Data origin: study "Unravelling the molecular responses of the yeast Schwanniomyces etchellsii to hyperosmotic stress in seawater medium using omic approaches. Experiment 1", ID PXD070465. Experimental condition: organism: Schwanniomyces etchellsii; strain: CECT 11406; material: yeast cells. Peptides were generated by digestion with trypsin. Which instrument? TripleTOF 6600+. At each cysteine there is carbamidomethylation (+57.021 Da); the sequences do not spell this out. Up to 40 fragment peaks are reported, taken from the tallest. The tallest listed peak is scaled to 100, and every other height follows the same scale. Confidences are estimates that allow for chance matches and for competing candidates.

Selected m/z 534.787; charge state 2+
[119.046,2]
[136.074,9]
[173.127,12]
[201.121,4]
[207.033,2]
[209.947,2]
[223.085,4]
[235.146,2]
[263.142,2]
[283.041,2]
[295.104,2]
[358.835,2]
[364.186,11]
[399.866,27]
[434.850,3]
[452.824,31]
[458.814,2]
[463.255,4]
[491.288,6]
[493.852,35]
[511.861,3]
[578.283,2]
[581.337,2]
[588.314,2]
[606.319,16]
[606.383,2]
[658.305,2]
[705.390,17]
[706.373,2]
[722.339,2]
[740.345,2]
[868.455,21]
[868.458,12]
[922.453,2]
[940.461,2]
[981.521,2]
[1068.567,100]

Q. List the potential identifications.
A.
1. SLYVDTSRK - 99%

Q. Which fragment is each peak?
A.
491.288 y4
606.319 y5
705.390 y6
868.455 y7
981.521 y8
201.121 b2
364.186 b3
463.255 b4
578.283 b5
922.453 b8
588.314 y5-H2O
173.127 a2
1068.567 parent
136.074 Y immonium